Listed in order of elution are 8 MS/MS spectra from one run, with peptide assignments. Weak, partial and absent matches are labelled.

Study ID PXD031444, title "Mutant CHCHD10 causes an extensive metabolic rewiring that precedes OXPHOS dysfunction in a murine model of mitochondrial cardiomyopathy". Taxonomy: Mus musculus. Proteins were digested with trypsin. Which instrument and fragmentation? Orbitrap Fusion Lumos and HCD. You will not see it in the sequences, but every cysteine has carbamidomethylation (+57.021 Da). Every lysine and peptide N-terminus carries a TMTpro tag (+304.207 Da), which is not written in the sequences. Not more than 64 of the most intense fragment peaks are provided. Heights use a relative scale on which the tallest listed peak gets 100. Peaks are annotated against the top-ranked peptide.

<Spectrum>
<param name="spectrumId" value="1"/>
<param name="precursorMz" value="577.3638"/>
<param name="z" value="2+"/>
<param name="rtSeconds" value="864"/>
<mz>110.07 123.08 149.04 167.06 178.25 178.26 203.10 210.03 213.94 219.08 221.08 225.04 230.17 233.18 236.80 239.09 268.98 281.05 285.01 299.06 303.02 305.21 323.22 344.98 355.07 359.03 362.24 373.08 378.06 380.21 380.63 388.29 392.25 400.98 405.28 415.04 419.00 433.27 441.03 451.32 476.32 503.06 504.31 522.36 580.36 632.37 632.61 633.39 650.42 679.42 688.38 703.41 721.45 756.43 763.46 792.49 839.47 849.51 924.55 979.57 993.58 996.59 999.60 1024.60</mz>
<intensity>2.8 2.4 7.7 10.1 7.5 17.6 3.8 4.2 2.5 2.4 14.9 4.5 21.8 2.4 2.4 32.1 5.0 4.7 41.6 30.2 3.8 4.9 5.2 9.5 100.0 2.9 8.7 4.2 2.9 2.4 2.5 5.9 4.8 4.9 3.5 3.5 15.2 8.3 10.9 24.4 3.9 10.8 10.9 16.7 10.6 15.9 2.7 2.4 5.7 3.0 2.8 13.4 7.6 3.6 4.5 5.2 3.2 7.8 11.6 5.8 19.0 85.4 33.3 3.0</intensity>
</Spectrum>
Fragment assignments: 451.32 y1, 522.36 y2, 792.49 y6, 362.24 b1, 632.37 b5, 703.41 b6, 305.21 whole tag
Top candidate: GGGGVAK
Reliability: more likely than not, 80%
Alternatives: none in contention

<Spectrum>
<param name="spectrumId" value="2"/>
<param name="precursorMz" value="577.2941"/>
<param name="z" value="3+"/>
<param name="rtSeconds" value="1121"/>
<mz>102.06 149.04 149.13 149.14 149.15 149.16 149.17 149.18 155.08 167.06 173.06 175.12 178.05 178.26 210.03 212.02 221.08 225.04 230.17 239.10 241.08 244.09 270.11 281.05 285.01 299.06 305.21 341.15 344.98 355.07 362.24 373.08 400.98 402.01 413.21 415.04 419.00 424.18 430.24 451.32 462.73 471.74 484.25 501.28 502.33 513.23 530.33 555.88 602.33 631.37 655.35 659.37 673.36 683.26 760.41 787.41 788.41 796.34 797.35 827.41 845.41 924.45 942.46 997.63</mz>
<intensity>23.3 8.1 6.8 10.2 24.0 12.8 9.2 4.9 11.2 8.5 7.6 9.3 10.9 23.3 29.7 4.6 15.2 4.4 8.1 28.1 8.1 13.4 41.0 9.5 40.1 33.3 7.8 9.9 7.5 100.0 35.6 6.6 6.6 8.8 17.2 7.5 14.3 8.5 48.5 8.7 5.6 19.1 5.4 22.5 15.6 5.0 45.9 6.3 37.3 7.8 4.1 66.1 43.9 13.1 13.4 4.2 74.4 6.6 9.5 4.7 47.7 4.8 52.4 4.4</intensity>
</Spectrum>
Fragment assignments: 175.12 y1, 430.24 y4, 501.28 y5, 602.33 y6, 673.36 y7, 845.41 y9, 942.46 y10, 471.74 y10++, 362.24 b1, 530.33 b3, 659.37 b4, 788.41 b5, 413.21 y4-NH3, 484.25 y5-NH3, 655.35 y7-H2O, 827.41 y9-H2O, 924.45 y10-H2O, 462.73 y10-H2O++, 502.33 a3, 631.37 a4, 760.41 a5, 155.08 internal PG, 173.06 internal GD, 244.09 internal GDA, 270.11 internal PGD, 341.15 internal PGDA, 513.23 internal PGDATA, 102.06 Imm-E, 305.21 whole tag
Top candidate: GPAEEPGDATAPGTR
Reliability: almost certain, 99%
Alternatives: none in contention

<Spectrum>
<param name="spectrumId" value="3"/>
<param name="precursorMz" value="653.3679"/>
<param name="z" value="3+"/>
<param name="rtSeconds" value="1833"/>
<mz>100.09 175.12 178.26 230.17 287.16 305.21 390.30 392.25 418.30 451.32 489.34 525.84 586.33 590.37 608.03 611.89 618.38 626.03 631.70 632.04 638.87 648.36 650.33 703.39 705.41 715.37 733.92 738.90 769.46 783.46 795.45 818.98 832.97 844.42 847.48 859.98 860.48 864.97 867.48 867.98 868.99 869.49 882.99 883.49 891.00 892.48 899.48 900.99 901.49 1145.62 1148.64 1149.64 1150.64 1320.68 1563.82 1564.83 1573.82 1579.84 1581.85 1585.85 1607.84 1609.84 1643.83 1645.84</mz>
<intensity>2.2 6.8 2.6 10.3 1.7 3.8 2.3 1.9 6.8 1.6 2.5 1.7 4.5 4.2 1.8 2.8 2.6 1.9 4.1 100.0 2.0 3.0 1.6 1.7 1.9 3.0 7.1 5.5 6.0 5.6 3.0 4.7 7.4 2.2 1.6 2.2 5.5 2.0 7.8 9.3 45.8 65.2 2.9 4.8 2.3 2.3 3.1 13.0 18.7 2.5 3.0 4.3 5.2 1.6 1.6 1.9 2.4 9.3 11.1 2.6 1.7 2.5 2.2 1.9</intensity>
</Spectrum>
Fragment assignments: 175.12 y1, 650.33 y6, 418.30 b1, 489.34 b2, 618.38 b3, 525.84 b4++, 590.37 b5++, 705.41 b7++, 733.92 b8++, 783.46 b9++, 818.98 b10++, 586.33 y6-CH4SO, 715.37 y7-CH4SO, 844.42 y8-CH4SO, 883.49 b11-H2O++, 390.30 a1, 632.04 prec-CH4SO+++, 305.21 whole tag
Top candidate: LAEKEETGVAM[+15.9949]R
Reliability: highly likely, 90%
Alternatives: none in contention

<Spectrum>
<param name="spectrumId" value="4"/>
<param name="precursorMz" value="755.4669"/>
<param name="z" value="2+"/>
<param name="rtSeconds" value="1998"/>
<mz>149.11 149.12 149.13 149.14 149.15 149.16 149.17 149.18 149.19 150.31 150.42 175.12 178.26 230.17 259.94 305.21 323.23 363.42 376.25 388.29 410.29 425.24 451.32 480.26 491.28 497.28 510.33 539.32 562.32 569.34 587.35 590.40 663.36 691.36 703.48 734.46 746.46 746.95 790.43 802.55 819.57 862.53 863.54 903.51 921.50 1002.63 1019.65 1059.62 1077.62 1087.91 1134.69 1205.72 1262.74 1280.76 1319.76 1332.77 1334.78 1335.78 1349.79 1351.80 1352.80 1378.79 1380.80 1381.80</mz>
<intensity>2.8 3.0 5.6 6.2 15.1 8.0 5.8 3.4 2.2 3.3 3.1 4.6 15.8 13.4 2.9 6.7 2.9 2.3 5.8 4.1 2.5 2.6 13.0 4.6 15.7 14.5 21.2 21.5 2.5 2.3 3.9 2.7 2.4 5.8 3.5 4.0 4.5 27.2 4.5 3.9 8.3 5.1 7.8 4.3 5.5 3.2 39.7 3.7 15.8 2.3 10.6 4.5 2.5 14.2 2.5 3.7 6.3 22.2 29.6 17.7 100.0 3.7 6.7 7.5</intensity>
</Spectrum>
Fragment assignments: 451.32 y1, 819.57 y4, 410.29 y4++, 1019.65 y6, 510.33 y6++, 376.25 b1, 491.28 b2, 562.32 b3, 691.36 b4, 790.43 b5, 903.51 b6, 1059.62 b7, 590.40 y2-NH3, 703.48 y3-NH3, 802.55 y4-NH3, 1002.63 y6-NH3, 663.36 a4, 746.46 prec-H2O++, 746.95 prec-NH3++, 305.21 whole tag
Top candidate: ADAEVLRK
Reliability: almost certain, 99%
Alternatives: none in contention

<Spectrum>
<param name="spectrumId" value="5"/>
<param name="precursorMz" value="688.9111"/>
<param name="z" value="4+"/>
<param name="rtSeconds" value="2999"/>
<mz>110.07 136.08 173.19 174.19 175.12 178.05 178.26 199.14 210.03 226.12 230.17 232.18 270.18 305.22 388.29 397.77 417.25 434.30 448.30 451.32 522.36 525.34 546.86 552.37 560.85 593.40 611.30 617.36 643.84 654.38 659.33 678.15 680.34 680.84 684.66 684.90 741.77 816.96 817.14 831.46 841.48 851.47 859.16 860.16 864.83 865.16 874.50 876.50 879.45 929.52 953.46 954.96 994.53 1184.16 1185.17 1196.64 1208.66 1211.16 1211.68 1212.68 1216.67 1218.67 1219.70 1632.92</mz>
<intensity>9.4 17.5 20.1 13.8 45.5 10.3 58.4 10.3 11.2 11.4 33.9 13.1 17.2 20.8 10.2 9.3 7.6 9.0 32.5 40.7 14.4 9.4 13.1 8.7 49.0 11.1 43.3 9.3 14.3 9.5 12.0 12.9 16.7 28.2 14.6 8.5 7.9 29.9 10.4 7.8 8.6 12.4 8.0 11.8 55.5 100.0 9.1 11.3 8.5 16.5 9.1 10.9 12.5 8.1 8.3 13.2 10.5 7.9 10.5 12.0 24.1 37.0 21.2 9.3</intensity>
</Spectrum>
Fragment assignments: 175.12 y1, 417.25 y3, 617.36 y5, 525.34 y6++, 654.38 y8++, 1632.92 y11, 816.96 y11++, 929.52 y13++, 397.77 b2++, 448.30 b3++, 560.85 b5++, 741.77 b12+++, 860.16 b15+++, 684.66 prec-NH3++++, 305.22 whole tag
Top candidate: GKTPQPVEEEKSILER
Reliability: highly likely, 90%
Alternatives: none in contention

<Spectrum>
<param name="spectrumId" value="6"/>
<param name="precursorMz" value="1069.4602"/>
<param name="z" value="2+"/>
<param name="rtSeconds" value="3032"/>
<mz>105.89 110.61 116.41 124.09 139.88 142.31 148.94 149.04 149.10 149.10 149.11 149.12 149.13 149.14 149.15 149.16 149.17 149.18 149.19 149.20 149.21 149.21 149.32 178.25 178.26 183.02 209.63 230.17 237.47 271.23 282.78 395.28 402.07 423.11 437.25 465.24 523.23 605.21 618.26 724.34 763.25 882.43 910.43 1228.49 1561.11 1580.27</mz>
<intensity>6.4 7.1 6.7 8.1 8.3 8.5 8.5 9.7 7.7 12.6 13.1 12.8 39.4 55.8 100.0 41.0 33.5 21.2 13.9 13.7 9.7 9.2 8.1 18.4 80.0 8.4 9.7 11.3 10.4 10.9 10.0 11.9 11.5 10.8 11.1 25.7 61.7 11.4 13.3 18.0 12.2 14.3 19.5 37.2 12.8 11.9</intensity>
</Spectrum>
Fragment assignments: 523.23 y4, 1228.49 y11, 465.24 b1, 724.34 b3, 910.43 b4, 437.25 a1, 882.43 a4
Top candidate: CVCWPGYSGEDCSTR
Reliability: highly likely, 90%
Alternatives: none in contention

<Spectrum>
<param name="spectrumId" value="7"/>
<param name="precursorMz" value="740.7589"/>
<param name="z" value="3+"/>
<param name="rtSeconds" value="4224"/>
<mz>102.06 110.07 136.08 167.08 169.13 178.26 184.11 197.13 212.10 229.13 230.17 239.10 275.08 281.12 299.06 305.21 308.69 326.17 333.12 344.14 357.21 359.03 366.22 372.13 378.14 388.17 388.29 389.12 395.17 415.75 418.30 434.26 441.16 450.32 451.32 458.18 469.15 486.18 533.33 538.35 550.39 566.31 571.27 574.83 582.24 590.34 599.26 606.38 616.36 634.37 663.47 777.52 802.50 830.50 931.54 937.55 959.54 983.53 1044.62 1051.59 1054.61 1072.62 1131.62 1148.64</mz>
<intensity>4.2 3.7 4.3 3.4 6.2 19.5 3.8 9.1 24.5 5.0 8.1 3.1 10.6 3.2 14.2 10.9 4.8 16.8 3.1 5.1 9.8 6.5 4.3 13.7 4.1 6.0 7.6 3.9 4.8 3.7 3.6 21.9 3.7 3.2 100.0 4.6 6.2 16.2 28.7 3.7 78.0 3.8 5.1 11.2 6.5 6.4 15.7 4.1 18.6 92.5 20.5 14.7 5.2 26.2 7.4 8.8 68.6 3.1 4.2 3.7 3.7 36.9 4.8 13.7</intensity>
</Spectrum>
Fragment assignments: 451.32 y1, 550.39 y2, 663.47 y3, 777.52 y4, 937.55 y5, 1051.59 y6, 1148.64 y7, 574.83 y7++, 434.26 b1, 533.33 b2, 634.37 b3, 830.50 b5, 959.54 b6, 1072.62 b7, 1131.62 y7-NH3, 566.31 y7-NH3++, 616.36 b3-H2O, 1054.61 b7-H2O, 606.38 a3, 802.50 a5, 931.54 a6, 1044.62 a7, 169.13 internal PV-CO, 184.11 internal PN-CO, 197.13 internal PV, 212.10 internal PN, 275.08 internal NC, 326.17 internal PVE, 372.13 internal PNC, 388.17 internal CNL, 389.12 internal NCN, 486.18 internal PNCN, 599.26 internal PNCNL, 102.06 Imm-E, 305.21 whole tag
Top candidate: EVTPVELPNCNLVK
Reliability: almost certain, 99%
Alternatives: none in contention

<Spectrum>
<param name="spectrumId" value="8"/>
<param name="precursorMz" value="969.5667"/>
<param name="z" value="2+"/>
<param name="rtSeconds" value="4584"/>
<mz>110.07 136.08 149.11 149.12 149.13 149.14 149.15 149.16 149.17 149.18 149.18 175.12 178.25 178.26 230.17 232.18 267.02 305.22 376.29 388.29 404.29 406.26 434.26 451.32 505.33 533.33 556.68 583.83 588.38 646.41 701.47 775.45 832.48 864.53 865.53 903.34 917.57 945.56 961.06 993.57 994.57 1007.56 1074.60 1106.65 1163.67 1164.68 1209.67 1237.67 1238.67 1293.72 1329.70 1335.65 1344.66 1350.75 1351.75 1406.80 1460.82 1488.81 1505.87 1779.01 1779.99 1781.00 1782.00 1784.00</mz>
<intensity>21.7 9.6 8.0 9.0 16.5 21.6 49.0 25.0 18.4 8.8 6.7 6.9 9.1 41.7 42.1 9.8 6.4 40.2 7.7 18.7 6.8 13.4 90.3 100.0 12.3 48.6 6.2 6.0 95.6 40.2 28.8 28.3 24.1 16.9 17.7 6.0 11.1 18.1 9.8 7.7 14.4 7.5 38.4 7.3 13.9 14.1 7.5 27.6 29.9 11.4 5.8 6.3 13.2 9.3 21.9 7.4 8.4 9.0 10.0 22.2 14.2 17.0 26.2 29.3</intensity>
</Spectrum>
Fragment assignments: 451.32 y1, 588.38 y2, 701.47 y3, 864.53 y4, 993.57 y5, 1106.65 y6, 1163.67 y7, 434.26 b1, 533.33 b2, 646.41 b3, 775.45 b4, 832.48 b5, 945.56 b6, 1074.60 b7, 1237.67 b8, 1350.75 b9, 406.26 a1, 505.33 a2, 917.57 a6, 1209.67 a8, 961.06 prec-NH3++, 110.07 Imm-H, 136.08 Imm-Y, 305.22 whole tag, 865.53 y4 isotope, 1164.68 y7 isotope, 1238.67 b8 isotope
Top candidate: EVLEGLEYLHK
Reliability: almost certain, 99%
Alternatives: none in contention